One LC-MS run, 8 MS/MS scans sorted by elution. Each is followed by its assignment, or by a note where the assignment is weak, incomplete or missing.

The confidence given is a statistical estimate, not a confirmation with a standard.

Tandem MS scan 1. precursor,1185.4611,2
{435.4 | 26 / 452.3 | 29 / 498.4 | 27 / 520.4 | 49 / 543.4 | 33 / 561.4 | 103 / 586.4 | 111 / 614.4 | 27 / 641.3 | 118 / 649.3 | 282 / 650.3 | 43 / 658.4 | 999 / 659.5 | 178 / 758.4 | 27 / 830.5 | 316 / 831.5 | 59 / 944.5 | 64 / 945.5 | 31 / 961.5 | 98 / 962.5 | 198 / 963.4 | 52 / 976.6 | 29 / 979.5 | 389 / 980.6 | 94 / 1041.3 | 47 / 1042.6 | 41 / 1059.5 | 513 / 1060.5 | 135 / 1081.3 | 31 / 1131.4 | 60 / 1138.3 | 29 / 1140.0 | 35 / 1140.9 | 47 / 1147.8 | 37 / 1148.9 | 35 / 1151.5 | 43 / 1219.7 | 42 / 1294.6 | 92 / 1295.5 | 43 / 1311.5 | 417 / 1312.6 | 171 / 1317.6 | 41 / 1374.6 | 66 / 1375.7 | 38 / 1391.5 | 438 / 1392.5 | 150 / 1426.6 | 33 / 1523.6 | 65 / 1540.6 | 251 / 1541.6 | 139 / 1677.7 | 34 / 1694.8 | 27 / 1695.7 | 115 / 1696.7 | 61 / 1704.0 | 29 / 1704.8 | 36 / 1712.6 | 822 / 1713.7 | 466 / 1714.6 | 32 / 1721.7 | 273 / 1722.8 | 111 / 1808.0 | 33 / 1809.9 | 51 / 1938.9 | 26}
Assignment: RLLC[Carbamidomethyl]N[Deamidated]GDNDC[Carbamidomethyl]GDQSDEANC[Carbamidomethyl]R, 0.99
Theoretical neutral mass: 2368.9067 Da
Mass error: +0.4 ppm
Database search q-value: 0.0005
Organism: Homo sapiens
Order taken from the database: R1-C4, G6-D7, G11-D12, Q13-D15, A17-R20
Marked peaks: 658.4 b_5, 1712.6 y_15, 1059.5 b_9, 1713.7 y_15 M+1, 1391.5 b_12, 1311.5 y_11, 979.5 y_8, 830.5 b_7, 649.3 y_5, 1721.7 b_15, 1540.6 y_13, 962.5 y_8-17, 659.5 b_5 M+1, 1312.6 y_11 M+1, 1392.5 b_12 M+1, 1541.6 y_13 M+1, 1060.5 b_9 M+1, 641.3 b_5-17, 1722.8 b_15 M+1, 961.5 b_17^2 or y_8-18, 980.6 y_8 M+1, 1374.6 b_12-17, 1523.6 y_13-17, 944.5 b_8, 831.5 b_7 M+1, 963.4 y_8-17 M+1, 520.4 y_4, 1151.5 y_10, 650.3 y_5 M+1, 1219.7 b_10, 1042.6 b_9-17, 1375.7 b_12-17 M+1, 1704.8 b_15-17, 1426.6 y_12, 543.4 b_4, 945.5 b_8 M+1

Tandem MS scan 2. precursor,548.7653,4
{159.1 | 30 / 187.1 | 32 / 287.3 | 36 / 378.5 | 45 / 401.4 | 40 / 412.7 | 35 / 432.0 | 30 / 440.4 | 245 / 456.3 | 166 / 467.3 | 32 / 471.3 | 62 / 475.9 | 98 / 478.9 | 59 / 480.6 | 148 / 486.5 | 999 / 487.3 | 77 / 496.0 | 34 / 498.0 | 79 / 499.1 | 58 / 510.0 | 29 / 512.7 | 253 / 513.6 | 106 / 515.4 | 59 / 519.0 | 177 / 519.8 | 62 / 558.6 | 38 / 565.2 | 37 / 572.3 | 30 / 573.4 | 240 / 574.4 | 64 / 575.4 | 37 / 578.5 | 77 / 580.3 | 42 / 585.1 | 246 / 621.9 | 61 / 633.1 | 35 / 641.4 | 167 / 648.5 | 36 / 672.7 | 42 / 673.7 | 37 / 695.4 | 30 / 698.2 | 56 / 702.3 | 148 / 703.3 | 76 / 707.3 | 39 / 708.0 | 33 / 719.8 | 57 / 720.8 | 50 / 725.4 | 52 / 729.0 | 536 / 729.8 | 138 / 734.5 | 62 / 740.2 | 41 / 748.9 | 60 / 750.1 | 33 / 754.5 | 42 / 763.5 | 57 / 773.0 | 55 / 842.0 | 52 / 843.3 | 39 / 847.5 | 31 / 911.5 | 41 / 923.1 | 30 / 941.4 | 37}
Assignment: TRHTASAWLMSAPN[Deamidated]SGPHNR, 0.85 / TRHTASAWLMSAPNSGPHN[Deamidated]R, 0.05
Theoretical neutral mass: 2191.0341 Da
Mass error: -0.9 ppm
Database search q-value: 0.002
Organism: Homo sapiens
Order taken from the database: T1-A7, P13-N14, G16-R20
Marked peaks (best match): 512.7 b_9^2, 585.1 y_11^2, 440.4 y_8^2, 519.0 y_10^2, 641.4 y_12^2, 456.3 b_8^2, 475.9 y_9^2, 734.5 y_13^2, 621.9 b_11^2, 763.5 b_14^2, 580.3 y_5, 911.5 b_8, 159.1 Imm-W

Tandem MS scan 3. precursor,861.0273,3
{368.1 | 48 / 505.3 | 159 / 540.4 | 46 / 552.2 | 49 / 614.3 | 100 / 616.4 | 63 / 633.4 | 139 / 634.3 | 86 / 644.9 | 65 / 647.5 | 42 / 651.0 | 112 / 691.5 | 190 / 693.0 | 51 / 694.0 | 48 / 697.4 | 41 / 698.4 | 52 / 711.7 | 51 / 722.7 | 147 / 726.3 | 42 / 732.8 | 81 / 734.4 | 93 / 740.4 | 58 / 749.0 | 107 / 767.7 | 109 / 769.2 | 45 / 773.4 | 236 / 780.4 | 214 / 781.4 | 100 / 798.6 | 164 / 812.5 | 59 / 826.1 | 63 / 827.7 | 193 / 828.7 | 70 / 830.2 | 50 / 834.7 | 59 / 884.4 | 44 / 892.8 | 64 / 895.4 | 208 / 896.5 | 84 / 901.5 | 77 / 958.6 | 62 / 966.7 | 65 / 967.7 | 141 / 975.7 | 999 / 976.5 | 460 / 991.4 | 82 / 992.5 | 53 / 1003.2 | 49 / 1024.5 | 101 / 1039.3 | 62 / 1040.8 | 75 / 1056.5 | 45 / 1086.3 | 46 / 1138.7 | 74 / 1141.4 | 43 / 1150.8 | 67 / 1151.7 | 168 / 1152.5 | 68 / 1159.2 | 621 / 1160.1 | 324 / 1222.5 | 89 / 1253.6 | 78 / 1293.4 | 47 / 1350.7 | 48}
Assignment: TYC[Trioxidation]SEPEKVDKDNEDFQESNR, 0.75
Marked peaks: 975.7 y_16^2, 1159.2 y_19^2, 773.4 y_19^3, 780.4 y_6, 895.4 y_7, 827.7 y_20^3, 691.5 y_11^2, 798.6 y_13^2, 505.3 y_4, 722.7 b_12^2 or y_18^3, 633.4 y_5, 651.0 y_16^3, 749.0 y_12^2, 1024.5 y_8, 614.3 b_5-18, 781.4 y_6 M+1, 896.5 y_7 M+1, 1253.6 y_10, 901.5 b_15^2

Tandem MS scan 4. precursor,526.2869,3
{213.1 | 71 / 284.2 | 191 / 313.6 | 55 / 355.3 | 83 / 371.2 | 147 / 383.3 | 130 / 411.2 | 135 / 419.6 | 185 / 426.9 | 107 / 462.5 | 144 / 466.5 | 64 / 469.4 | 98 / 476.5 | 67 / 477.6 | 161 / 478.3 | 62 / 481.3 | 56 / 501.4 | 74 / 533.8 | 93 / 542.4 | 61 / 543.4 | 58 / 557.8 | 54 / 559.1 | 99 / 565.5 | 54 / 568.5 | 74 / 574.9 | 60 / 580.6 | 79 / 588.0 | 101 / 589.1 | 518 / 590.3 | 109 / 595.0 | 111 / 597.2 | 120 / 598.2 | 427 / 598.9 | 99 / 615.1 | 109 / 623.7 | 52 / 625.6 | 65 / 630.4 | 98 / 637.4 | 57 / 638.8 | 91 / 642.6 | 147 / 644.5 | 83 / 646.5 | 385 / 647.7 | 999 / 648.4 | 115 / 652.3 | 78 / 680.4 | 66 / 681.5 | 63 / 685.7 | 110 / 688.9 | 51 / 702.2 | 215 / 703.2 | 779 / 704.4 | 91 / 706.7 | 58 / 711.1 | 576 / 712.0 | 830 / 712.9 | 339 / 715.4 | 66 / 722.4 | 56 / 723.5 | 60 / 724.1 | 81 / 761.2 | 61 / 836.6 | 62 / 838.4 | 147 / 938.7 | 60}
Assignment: GPEVQLVAHSPW[Oxidation]LK, 0.60
Marked peaks: 647.7 y_11^2, 712.0 y_12^2, 703.2 y_12-18^2, 589.1 y_10-18^2, 598.2 y_10^2, 646.5 y_5, 284.2 b_3, 477.6 y_8^2, 462.5 y_3, 383.3 b_4, 533.8 y_9^2, 355.3 a_4, 466.5 b_9^2, 542.4 y_4-17, 723.5 b_7

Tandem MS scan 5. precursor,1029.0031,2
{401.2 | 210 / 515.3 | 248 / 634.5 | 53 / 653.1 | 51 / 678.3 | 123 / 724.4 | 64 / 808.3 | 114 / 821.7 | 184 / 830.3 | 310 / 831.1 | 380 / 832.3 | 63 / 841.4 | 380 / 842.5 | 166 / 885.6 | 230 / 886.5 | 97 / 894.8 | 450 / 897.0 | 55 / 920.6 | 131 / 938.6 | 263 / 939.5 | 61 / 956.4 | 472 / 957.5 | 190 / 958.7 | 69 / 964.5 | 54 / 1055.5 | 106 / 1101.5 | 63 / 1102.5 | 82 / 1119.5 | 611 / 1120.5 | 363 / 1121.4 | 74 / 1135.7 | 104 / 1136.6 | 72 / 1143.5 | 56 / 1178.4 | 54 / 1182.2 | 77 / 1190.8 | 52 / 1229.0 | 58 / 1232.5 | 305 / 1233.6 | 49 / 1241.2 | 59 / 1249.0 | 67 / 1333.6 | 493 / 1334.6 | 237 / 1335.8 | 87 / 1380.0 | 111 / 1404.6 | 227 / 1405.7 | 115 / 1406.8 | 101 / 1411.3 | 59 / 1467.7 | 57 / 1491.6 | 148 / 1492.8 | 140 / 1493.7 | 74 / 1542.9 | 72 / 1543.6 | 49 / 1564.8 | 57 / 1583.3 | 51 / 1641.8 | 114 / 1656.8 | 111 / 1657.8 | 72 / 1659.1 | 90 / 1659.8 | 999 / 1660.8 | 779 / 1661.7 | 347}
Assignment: GLVQPASATLYDYYNPER, 0.99
Theoretical neutral mass: 2055.9902 Da
Mass error: +0.7 ppm
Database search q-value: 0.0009
Peptide ends: one end was not made by the enzyme
Order taken from the database: G1-V3, P5-A6, P16-R18
Marked peaks: 1659.8 y_14, 1660.8 y_14 M+1, 1119.5 y_8, 1333.6 y_10, 956.4 y_7, 894.8 y_15^2, 841.4 y_6, 1120.5 y_8 M+1, 830.3 y_14^2, 1232.5 y_9, 938.6 b_10, 515.3 y_4, 1334.6 y_10 M+1, 885.6 y_15-18^2, 1404.6 y_11, 401.2 y_3, 957.5 y_7 M+1, 842.5 y_6 M+1, 1491.6 y_12, 1492.8 y_12 M+1, 920.6 b_10-18, 678.3 y_5, 1405.7 y_11 M+1, 1641.8 y_14-18, 808.3 b_9-17, 1656.8 b_15, 1102.5 y_8-17, 1542.9 b_14, 1657.8 b_15 M+1, 724.4 b_8, 939.5 b_10 M+1, 1233.6 y_9 M+1

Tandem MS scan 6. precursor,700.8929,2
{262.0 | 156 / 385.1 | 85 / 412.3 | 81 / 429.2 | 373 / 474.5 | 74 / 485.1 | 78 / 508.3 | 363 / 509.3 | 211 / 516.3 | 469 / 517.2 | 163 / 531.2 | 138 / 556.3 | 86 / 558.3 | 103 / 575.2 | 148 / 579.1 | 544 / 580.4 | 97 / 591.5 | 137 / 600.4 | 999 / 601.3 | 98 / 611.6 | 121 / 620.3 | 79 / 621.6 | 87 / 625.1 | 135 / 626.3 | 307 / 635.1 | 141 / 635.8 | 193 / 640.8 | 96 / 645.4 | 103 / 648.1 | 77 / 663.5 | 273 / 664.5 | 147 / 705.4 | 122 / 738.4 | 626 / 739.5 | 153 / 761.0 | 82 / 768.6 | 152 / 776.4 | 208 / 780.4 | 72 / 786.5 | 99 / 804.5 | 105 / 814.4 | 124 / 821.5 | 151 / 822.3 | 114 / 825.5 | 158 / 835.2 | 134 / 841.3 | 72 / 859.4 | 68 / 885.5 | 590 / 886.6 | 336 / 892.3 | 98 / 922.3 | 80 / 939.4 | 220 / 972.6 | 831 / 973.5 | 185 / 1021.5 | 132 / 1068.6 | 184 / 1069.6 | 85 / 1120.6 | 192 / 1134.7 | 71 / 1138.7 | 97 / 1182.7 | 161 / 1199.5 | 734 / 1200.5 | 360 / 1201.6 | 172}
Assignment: APDKNVIFSPLSI, 0.99
Theoretical neutral mass: 1399.7711 Da
Mass error: +0.1 ppm
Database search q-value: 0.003
Organism: Homo sapiens
Peptide ends: one end was not made by the enzyme
Order taken from the database: A1-K4, N5-V6, P10-L11, S12-I13
Marked peaks: 972.6 b_9, 738.4 b_7, 885.5 b_8, 516.3 y_5, 429.2 y_4, 508.3 b_5-18, 886.6 b_8 M+1, 663.5 y_6, 776.4 y_7, 973.5 b_9 M+1, 517.2 y_5 M+1, 1182.7 b_11, 739.5 b_7 M+1, 664.5 y_6 M+1, 645.4 y_6-18, 412.3 b_4

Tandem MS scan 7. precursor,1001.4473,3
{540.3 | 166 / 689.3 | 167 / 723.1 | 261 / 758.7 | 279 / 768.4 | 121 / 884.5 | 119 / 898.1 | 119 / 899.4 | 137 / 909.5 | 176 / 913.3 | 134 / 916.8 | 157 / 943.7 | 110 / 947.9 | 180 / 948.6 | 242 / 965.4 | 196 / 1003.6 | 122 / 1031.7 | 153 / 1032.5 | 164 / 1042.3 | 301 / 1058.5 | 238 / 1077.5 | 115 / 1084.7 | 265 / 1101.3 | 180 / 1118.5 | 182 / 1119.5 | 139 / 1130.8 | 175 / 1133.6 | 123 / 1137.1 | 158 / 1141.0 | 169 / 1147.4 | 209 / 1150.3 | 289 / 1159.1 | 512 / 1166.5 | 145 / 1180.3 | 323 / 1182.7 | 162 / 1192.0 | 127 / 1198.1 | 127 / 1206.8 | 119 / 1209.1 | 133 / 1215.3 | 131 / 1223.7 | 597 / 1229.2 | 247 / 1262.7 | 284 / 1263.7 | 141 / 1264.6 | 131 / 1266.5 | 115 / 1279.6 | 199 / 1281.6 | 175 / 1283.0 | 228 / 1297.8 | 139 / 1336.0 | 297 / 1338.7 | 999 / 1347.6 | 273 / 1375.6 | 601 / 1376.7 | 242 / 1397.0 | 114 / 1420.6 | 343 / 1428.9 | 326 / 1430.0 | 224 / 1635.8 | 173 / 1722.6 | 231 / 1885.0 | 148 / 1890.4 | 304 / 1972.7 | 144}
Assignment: [Formyl]-ELSSFIDKGQELC[Carbamidomethyl]ADYSENTFTEYK, 0.85
Theoretical neutral mass: 3001.3175 Da
Mass error: +0.9 ppm
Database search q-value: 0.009
Organism: Homo sapiens
Order taken from the database: E1-S4, F5-K8, G9-Q10, A14-D15, E18-F21, E23-Y24
Marked peaks: 1375.6 b_12, 1428.9 b_24^2, 1042.3 b_18-18^2, 1262.7 b_11, 948.6 b_8, 1376.7 b_12 M+1, 1283.0 b_22^2, 1279.6 y_21^2, 1118.5 y_9, 1281.6 y_10, 540.3 y_4, 1031.7 y_8, 1885.0 b_16, 1263.7 b_11 M+1, 1119.5 y_9 M+1, 1133.6 b_10, 768.4 b_13^2, 884.5 y_7-18

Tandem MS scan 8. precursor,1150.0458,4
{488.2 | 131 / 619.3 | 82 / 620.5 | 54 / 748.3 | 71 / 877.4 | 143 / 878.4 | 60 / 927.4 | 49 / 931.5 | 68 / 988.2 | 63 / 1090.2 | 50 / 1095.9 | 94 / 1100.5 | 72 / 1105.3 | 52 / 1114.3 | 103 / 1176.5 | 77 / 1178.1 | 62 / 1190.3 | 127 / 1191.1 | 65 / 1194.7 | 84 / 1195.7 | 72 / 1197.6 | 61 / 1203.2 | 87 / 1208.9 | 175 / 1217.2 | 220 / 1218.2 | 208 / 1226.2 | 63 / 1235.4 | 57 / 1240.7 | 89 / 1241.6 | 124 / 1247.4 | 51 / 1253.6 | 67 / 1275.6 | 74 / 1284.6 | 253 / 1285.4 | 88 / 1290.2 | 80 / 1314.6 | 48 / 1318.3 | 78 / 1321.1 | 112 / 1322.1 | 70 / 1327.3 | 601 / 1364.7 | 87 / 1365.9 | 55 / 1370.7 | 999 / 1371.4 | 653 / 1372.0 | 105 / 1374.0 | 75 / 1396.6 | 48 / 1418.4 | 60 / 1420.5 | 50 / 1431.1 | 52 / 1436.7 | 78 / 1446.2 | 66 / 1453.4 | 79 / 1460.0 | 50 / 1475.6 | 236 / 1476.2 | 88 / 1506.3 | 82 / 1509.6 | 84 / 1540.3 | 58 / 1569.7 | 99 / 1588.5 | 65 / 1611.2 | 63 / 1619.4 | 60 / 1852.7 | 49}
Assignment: LEPGKEYLIMGLDGATYDLEGHPQYLLDSNSWIEEMPSER selected as M+1, 0.75
Marked peaks: 1370.7 b_36^3, 1217.2 y_32-18^3 or y_32-17^3, 877.4 y_7, 488.2 y_4, 1241.6 b_23-18^2, 1240.7 b_33^3, 1203.2 b_32^3, 1194.7 y_20^2, 1509.6 b_27^2, 619.3 y_5, 1176.5 y_9, 748.3 y_6, 878.4 y_7 M+1, 1105.3 b_20^2, 1314.6 b_24^2

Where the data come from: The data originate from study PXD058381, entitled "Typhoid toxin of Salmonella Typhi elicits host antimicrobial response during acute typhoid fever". Sample species: Homo sapiens. Proteins were proteolysed with trypsin. The peptide ions were fragmented by CID; the mass spectrometer was LTQ Orbitrap Elite. Fragments were measured at unit resolution, so match them within 0.5 m/z.